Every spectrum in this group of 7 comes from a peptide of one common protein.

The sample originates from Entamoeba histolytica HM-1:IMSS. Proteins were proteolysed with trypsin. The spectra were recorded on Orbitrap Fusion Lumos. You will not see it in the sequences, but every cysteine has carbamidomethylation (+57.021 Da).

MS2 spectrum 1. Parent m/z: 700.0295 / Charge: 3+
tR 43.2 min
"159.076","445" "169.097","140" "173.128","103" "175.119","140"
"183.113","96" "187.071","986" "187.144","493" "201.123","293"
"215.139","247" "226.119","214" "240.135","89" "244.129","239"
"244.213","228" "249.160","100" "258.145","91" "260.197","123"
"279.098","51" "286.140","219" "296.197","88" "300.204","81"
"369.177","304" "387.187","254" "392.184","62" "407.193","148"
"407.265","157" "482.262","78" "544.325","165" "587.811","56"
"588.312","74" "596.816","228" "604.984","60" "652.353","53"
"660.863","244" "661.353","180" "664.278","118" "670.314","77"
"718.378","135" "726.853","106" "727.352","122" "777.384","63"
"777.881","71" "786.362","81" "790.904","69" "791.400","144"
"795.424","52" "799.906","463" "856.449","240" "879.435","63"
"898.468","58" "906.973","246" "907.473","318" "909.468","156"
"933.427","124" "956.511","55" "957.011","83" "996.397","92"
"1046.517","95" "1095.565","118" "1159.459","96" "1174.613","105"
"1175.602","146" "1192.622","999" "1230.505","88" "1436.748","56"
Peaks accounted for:
260.197  y2
407.265  y3
544.325  y4
795.424  y6
909.468  y7
1095.565  y9
1192.622  y10
596.816  y10²⁺
660.863  y11²⁺
718.378  y12²⁺
799.906  y13²⁺
856.449  y14²⁺
906.973  y15²⁺
604.984  y15³⁺
956.511  y16²⁺
187.071  b2
286.140  b3
387.187  b4
777.881  b14²⁺
1174.613  y10-H2O
1175.602  y10-NH3
587.811  y10-H2O²⁺
652.353  y11-NH3²⁺
790.904  y13-H2O²⁺
791.400  y13-NH3²⁺
898.468  y15-NH3²⁺
369.177  b4-H2O
482.262  b5-H2O
159.076  a2
258.145  a3
173.128  int VT-CO
183.113  int VT-H2O
187.144  int TI-CO
201.123  int VT
215.139  int TI
244.129  int DK
279.098  int YD
392.184  int IYD
407.193  int YDK
588.312  y10-H2O²⁺ iso1
907.473  y15²⁺ iso1
957.011  y16²⁺ iso1
Best match: GEVTIYDKPSVNNHHFIK [99%]

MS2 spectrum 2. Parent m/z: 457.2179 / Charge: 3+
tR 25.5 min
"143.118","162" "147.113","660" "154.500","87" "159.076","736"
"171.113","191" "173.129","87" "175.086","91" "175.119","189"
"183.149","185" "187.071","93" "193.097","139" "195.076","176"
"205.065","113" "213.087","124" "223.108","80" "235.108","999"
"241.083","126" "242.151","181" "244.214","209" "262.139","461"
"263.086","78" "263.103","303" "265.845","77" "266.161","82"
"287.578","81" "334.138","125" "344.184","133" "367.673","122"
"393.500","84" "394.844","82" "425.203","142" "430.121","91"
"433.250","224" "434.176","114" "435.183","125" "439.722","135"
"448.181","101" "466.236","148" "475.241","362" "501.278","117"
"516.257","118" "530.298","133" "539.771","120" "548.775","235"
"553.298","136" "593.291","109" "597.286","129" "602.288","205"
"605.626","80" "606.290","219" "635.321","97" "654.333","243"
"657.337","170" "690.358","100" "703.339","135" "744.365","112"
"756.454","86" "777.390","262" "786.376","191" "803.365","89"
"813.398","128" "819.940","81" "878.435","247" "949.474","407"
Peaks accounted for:
147.113  y1
262.139  y2
425.203  y3
553.298  y4
690.358  y5
777.390  y6
878.435  y7
439.722  y7²⁺
949.474  y8
475.241  y8²⁺
548.775  y9²⁺
606.290  y10²⁺
159.076  b2
466.236  y8-H2O²⁺
539.771  y9-H2O²⁺
597.286  y10-H2O²⁺
334.138  int ADF
516.257  int SHKY
Best match: SADFATSHKYDK [99%]

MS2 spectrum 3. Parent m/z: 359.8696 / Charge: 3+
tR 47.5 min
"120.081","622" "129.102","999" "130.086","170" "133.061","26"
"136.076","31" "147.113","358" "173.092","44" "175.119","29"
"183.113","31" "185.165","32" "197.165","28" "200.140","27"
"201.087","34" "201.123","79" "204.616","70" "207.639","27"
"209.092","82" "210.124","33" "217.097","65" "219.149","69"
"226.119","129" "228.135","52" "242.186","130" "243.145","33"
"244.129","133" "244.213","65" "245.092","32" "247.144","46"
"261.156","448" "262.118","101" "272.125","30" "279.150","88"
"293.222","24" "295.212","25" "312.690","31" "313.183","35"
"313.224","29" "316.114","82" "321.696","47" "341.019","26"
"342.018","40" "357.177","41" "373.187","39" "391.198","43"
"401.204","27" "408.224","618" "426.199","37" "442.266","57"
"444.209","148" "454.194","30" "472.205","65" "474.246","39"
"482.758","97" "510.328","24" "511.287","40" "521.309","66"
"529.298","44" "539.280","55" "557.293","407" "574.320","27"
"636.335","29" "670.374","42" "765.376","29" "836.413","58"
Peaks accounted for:
147.113  y1
261.156  y2
408.224  y3
204.616  y3²⁺
521.309  y4
636.335  y5
765.376  y6
836.413  y7
482.758  y8²⁺
242.186  b2
313.224  b3
442.266  b4
557.293  b5
279.150  b5²⁺
670.374  b6
129.102  y1-H2O
130.086  y1-NH3
243.145  y2-H2O
244.129  y2-NH3
391.198  y3-NH3
474.246  y8-NH3²⁺
295.212  b3-H2O
539.280  b5-H2O
529.298  a5
173.092  int AE-CO
200.140  int KA
201.087  int AE
262.118  int FN
316.114  int AED
444.209  int KAED
120.081  Imm-F
Best match: LKAEDIFNK [99%]

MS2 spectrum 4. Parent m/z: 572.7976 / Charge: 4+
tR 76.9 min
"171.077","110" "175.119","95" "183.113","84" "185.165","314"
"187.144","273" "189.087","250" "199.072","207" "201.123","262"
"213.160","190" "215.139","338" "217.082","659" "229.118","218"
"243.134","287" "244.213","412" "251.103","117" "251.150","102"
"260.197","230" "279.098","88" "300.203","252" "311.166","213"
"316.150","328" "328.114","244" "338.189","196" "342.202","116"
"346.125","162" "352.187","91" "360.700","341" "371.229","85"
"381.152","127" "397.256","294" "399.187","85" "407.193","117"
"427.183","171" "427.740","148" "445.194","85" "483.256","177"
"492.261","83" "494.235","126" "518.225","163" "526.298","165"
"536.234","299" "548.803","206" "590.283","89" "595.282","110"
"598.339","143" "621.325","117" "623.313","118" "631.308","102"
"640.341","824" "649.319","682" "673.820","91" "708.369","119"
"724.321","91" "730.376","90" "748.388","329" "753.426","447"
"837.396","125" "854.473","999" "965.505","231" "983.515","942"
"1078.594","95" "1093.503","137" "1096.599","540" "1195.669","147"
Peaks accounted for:
260.197  y2
397.256  y3
526.298  y4
640.341  y5
753.426  y6
854.473  y7
427.740  y7²⁺
983.515  y8
492.261  y8²⁺
1096.599  y9
548.803  y9²⁺
1195.669  y10
598.339  y10²⁺
279.098  b2
407.193  b3
536.234  b4
649.319  b5
748.388  b6
1093.503  b9
623.313  y5-NH3
965.505  y8-H2O
483.256  y8-H2O²⁺
1078.594  y9-H2O
518.225  b4-H2O
631.308  b5-H2O
730.376  b6-H2O
251.103  a2
621.325  a5
185.165  int LV-CO
187.144  int TI-CO
189.087  int ES-CO
199.072  int ES-H2O
201.123  int VE-CO
213.160  int LV
215.139  int TI
217.082  int ES
229.118  int VE
243.134  int EL
251.150  int HL
316.150  int VES
328.114  int ESE-H2O
342.202  int ELV
346.125  int ESE
371.229  int KEL
381.152  int NEH
445.194  int VESE
494.235  int INEH
Best match: YDKELVESEVLETINEHLK [99%]

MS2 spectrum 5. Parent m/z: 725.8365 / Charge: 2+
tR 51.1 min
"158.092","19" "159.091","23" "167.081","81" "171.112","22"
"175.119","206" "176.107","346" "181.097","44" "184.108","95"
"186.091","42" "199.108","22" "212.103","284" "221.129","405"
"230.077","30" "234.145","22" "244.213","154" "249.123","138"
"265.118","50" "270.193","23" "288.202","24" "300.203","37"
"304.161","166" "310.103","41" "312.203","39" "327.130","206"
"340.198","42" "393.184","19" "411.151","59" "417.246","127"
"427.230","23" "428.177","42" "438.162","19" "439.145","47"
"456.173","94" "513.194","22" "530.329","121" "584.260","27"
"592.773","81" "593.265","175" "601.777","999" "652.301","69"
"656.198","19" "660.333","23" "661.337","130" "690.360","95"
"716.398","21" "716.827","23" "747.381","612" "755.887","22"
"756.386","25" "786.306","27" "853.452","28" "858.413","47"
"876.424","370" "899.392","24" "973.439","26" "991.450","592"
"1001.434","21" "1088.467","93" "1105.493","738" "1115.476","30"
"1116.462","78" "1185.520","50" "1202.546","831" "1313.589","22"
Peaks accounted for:
175.119  y1
304.161  y2
417.246  y3
530.329  y4
690.360  y5
747.381  y6
876.424  y7
991.450  y8
1105.493  y9
1202.546  y10
601.777  y10²⁺
652.301  y11²⁺
249.123  b2
158.092  y1-NH3
858.413  y7-H2O
973.439  y8-H2O
1088.467  y9-NH3
1185.520  y10-NH3
592.773  y10-H2O²⁺
593.265  y10-NH3²⁺
221.129  a2
716.827  p-H2O²⁺
171.112  int TP-CO
181.097  int TP-H2O
184.108  int PN-CO
199.108  int TP
212.103  int PN
230.077  int ND
327.130  int PND
428.177  int TPND
456.173  int PNDE
513.194  int PNDEG
Best match: FTPNDEGCLIER [99%]

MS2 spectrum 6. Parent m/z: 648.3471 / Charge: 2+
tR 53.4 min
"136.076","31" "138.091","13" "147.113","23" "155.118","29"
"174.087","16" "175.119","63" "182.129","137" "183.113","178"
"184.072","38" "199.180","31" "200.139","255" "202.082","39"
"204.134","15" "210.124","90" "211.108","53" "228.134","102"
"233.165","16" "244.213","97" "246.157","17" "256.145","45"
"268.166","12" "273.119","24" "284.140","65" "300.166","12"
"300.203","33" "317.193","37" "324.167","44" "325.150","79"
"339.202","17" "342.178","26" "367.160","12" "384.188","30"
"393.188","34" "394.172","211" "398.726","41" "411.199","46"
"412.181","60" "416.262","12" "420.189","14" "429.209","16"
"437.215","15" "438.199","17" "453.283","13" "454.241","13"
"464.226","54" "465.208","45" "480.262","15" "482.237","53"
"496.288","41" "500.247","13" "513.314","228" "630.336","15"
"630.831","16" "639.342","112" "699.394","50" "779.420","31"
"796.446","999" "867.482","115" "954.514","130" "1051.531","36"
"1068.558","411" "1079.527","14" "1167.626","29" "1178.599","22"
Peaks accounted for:
175.119  y1
246.157  y2
317.193  y3
416.262  y4
513.314  y5
699.394  y6
796.446  y7
398.726  y7²⁺
867.482  y8
954.514  y9
1068.558  y10
1167.626  y11
228.134  b2
342.178  b3
429.209  b4
500.247  b5
300.166  y3-NH3
496.288  y5-NH3
779.420  y7-NH3
1051.531  y10-NH3
210.124  b2-H2O
211.108  b2-NH3
324.167  b3-H2O
325.150  b3-NH3
411.199  b4-H2O
412.181  b4-NH3
482.237  b5-H2O
200.139  a2
639.342  p-H2O²⁺
174.087  int NS-CO
184.072  int NS-H2O
202.082  int NS
256.145  int PW-CO
268.166  int PVA
273.119  int NSA
284.140  int PW
339.202  int PVAA
454.241  int WPVA
480.262  int PWPV
Best match: QVNSAPWPVAAR [99%]

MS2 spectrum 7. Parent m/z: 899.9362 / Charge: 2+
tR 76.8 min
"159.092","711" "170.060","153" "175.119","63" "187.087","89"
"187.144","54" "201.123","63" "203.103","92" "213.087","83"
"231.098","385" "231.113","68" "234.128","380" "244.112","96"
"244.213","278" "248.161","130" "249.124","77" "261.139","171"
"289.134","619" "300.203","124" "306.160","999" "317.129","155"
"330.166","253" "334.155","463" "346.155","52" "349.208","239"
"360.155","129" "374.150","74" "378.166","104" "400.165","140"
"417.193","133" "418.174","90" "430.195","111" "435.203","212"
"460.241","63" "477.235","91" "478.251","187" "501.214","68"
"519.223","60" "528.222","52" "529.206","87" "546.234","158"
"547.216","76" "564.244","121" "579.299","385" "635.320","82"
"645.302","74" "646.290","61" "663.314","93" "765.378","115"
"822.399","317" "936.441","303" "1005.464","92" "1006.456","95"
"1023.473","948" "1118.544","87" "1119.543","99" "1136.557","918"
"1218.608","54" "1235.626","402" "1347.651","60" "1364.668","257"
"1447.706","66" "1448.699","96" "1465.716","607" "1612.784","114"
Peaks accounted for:
248.161  y2
349.208  y3
478.251  y4
579.299  y5
765.378  y6
822.399  y7
936.441  y8
1023.473  y9
1136.557  y10
1235.626  y11
1364.668  y12
1465.716  y13
1612.784  y14
334.155  b2
435.203  b3
564.244  b4
663.314  b5
460.241  y4-H2O
1005.464  y9-H2O
1006.456  y9-NH3
1118.544  y10-H2O
1218.608  y11-NH3
1347.651  y12-NH3
1447.706  y13-H2O
1448.699  y13-NH3
417.193  b3-H2O
546.234  b4-H2O
645.302  b5-H2O
306.160  a2
635.320  a5
201.123  int LS
203.103  int TT
213.087  int TE-H2O
231.098  int TE
231.113  int FT-H2O
249.124  int FT
330.166  int TEV
360.155  int FTE-H2O
378.166  int FTE
477.235  int FTEV
159.092  Imm-W
1119.543  y10-H2O iso1
Best match: WFTEVLSNGWTETTK [99%]

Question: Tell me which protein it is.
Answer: START domain-containing protein (EHI_161070, C4M2S3).

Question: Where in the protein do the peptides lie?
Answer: WFTEVLSNGWTETTK (27-41), GEVTIYDKPSVNNHHFIK (42-59), LKAEDIFNK (66-74), SADFATSHKYDK (77-88), YDKELVESEVLETINEHLK (86-104), QVNSAPWPVAAR (108-119), FTPNDEGCLIER (164-175).

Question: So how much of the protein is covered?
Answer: 45%, that is 94 of 211 residues.